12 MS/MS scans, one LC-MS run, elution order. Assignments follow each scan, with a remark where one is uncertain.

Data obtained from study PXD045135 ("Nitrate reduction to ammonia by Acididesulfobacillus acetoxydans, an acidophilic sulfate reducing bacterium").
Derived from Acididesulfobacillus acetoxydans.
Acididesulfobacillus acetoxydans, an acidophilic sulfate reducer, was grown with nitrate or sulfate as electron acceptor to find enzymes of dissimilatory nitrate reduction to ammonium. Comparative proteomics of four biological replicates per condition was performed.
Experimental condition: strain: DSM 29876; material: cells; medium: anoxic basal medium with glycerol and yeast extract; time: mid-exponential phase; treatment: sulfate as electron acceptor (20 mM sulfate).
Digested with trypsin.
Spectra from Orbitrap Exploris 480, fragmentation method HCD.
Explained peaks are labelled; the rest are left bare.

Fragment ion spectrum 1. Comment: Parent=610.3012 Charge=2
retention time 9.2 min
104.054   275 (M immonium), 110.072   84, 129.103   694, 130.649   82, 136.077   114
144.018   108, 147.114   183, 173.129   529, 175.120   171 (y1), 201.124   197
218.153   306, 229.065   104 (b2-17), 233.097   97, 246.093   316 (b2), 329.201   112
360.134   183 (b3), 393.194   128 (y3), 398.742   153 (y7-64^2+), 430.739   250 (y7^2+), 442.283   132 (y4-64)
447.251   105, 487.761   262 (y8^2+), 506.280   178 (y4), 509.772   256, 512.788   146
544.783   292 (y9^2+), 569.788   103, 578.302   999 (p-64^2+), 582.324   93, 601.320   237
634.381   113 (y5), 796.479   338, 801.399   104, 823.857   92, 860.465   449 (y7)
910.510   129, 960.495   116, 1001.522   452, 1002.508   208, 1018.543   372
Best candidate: MNNPEKLAM(ox)R
Confidence in the match: near certain, 99%
Next best: none in contention
Calculated mass: 1218.5849 Da | Stretches of unproven order: P4-E5, A8-M9

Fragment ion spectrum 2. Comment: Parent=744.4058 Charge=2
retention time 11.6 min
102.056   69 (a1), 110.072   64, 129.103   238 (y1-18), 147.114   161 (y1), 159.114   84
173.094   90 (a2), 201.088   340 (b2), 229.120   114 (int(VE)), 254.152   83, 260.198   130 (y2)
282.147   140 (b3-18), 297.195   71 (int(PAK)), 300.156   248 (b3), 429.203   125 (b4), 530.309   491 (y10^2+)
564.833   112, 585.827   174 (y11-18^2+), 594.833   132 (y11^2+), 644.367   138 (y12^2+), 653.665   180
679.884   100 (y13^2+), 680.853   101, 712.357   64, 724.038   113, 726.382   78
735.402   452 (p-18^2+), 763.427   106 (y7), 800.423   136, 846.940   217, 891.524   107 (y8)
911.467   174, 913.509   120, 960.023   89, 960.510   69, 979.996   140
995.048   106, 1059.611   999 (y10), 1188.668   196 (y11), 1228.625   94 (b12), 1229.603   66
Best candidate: EAVEPAKTSVSELK
Confidence in the match: near certain, 99%
Next best: none in contention
Calculated mass: 1486.7879 Da | Stretches of unproven order: P5-A6, T8-E12

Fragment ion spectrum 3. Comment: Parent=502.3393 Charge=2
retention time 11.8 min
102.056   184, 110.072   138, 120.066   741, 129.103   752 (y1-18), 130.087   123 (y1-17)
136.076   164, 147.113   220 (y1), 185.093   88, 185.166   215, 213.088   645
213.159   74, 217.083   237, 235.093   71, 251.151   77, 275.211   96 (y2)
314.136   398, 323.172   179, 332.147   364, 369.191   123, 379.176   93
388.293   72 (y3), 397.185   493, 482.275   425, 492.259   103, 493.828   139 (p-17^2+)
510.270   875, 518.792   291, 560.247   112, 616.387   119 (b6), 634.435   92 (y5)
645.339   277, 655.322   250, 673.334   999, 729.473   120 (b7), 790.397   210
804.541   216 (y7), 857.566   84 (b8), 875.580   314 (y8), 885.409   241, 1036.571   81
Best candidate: KAGIFVLKK
Confidence in the match: near certain, 99%
Next best: none in contention
Calculated mass: 1002.6590 Da | Stretches of unproven order: G3-I4, F5-V6

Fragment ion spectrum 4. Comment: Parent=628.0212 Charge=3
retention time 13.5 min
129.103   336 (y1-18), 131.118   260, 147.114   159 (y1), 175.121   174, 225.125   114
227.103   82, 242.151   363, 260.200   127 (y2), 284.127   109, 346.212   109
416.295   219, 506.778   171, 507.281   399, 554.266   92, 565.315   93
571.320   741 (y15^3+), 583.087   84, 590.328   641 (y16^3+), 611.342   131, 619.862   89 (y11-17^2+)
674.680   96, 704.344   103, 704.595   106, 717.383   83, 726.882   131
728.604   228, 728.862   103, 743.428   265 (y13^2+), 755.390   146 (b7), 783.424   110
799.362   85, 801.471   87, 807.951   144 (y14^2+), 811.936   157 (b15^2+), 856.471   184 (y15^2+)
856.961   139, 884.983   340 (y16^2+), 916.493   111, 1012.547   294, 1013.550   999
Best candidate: IGPETEKAQVGRVQELK
Confidence in the match: very likely, 90%
Next best: none in contention
Calculated mass: 1881.0320 Da | Stretches of unproven order: T5-K7, A8-E15

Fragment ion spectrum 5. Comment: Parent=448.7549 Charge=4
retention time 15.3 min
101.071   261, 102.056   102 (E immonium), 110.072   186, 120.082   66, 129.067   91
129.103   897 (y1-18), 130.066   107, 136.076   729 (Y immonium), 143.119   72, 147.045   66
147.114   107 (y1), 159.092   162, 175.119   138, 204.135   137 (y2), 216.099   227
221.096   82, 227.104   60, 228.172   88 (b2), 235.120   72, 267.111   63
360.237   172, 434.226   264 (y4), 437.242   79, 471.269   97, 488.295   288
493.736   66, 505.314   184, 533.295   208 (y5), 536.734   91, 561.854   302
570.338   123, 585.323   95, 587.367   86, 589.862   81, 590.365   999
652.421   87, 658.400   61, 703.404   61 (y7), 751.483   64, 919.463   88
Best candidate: KVPDKTGYTVGIVTEGK
Confidence in the match: very likely, 90%
Next best: none in contention
Calculated mass: 1790.9778 Da | Stretches of unproven order: K1-V2, P3-V10, G11-I12, T14-E15
Probable second peptide in the scan: GAEHPHLAQKPEVWAVQGKR (5+), giving b2 129.067, y1 175.119, y3 360.237, y4 488.295, y5 587.367, y6 658.400

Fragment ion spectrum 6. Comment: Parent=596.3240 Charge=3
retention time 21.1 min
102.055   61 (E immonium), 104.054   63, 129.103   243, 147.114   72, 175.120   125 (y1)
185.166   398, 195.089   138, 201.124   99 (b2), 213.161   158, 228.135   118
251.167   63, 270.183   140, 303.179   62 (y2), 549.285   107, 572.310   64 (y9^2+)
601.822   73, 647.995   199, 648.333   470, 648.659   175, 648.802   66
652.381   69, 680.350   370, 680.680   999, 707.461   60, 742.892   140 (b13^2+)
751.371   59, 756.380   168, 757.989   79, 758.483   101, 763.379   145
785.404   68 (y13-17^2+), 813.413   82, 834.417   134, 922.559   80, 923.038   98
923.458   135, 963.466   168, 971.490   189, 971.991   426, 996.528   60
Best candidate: SITRADEVVREVEQR
Confidence in the match: very likely, 90%
Next best: none in contention
Calculated mass: 1785.9333 Da | Stretches of unproven order: S1-I2, T3-D6, E7-E13

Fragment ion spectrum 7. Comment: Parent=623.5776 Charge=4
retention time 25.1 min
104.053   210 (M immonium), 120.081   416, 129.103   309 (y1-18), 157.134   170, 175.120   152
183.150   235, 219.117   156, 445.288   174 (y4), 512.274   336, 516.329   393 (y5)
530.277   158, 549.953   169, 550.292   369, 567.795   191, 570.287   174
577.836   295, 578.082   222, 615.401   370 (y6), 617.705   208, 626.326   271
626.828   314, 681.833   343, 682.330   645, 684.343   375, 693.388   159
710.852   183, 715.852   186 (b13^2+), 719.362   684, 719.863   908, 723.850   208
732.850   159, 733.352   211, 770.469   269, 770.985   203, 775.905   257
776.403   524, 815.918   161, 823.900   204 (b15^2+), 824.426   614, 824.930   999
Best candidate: MVNIAM(ox)HGHNPVLSEMVVAAARK
Confidence in the match: long shot, 30%
Next best: M(ox)VNIAMHGHNPVLSEMVVAAARK [long shot, 25%]; MVNIAMHGHNPVLSEM(ox)VVAAARK [long shot, 5%]
Localization is not certain.

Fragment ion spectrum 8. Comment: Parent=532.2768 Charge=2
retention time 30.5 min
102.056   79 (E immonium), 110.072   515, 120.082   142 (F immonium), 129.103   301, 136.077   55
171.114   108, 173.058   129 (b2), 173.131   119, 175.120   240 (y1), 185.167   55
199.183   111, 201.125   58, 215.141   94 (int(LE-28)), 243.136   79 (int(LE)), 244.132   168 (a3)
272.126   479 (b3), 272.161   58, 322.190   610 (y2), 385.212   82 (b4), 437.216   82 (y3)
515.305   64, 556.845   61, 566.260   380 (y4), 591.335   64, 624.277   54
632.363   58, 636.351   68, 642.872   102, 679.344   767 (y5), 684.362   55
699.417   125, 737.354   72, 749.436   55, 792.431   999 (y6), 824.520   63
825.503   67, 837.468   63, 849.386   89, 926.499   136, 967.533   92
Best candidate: DGVLLEDFR
Confidence in the match: near certain, 99%
Next best: none in contention
Calculated mass: 1062.5346 Da | Stretches of unproven order: D1-G2

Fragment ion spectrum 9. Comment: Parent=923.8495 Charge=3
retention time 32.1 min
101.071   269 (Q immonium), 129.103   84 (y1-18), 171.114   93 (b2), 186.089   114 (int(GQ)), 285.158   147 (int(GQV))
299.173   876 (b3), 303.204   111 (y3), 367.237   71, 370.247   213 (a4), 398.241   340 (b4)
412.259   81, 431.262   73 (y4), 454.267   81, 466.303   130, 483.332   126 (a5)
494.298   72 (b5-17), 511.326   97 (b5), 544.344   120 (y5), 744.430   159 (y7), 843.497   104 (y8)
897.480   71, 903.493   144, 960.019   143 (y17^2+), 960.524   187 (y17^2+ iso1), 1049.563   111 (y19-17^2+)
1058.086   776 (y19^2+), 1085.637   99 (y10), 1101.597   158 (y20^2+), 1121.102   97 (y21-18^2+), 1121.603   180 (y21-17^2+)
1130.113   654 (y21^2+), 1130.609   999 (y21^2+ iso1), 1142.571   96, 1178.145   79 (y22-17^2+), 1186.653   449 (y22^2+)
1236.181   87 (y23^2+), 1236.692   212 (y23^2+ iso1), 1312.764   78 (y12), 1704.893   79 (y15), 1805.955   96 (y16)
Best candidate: LGQVLGSPVLTNDYNLNKVAELQGVK
Confidence in the match: near certain, 99%
Next best: none in contention
Calculated mass: 2768.5072 Da | Stretches of unproven order: L1-G2, P8-V9, N12-Y14, N15-L16, N17-K18, A20-E21, G24-K26

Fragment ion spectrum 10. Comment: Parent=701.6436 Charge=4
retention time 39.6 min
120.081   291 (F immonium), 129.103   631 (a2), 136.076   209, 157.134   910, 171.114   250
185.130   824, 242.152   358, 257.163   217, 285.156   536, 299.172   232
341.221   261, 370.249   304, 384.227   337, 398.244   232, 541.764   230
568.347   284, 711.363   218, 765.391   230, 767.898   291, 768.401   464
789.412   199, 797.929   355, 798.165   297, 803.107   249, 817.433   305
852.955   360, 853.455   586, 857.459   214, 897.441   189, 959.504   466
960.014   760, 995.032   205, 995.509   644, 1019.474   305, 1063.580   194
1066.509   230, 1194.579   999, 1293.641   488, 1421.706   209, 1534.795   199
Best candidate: VGLKDVFGESGRPQELLEKFGLTRK
Confidence in the match: toss-up, 60%
Next best: none in contention
Probable second peptide in the scan: LAGGVAVIQVGAATETEMKEK (3+), giving b2 185.130, b3 242.152, b4 299.172, b7 568.347, y9 1066.509, y12 1293.641

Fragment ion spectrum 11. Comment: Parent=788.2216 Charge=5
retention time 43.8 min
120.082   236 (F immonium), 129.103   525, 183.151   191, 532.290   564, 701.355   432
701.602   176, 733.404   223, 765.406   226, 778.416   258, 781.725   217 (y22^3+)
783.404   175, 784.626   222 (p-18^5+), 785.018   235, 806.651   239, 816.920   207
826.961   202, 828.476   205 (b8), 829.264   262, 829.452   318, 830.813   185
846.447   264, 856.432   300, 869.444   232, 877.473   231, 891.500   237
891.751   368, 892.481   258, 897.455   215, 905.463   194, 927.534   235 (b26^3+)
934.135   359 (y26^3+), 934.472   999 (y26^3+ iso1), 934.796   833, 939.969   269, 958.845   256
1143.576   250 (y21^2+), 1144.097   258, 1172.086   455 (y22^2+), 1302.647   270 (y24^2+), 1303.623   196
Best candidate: GIKLTSVEVPIPVNFGPAFEGETIRKGDTYVEFGGGR
Confidence in the match: toss-up, 60%
Next best: none in contention

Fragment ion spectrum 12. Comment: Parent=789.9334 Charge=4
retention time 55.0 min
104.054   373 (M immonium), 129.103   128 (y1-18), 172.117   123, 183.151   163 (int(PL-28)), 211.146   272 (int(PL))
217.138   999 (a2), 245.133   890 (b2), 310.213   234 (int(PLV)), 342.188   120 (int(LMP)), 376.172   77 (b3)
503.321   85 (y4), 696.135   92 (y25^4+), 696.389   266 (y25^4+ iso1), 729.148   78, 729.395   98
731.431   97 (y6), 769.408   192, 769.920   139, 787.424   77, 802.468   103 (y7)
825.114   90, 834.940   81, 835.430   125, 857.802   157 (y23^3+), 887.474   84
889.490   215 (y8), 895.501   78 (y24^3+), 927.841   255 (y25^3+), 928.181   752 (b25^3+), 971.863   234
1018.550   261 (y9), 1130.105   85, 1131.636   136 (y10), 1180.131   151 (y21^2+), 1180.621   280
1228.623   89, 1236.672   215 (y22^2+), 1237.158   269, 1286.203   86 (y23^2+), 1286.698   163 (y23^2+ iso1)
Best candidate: MLMPLVITDEKLDQGLDILESALDKVEK
Confidence in the match: very likely, 90%
Next best: none in contention
Calculated mass: 3155.6709 Da | Stretches of unproven order: M1-L2, T8-I18, L23-D24, V26-K28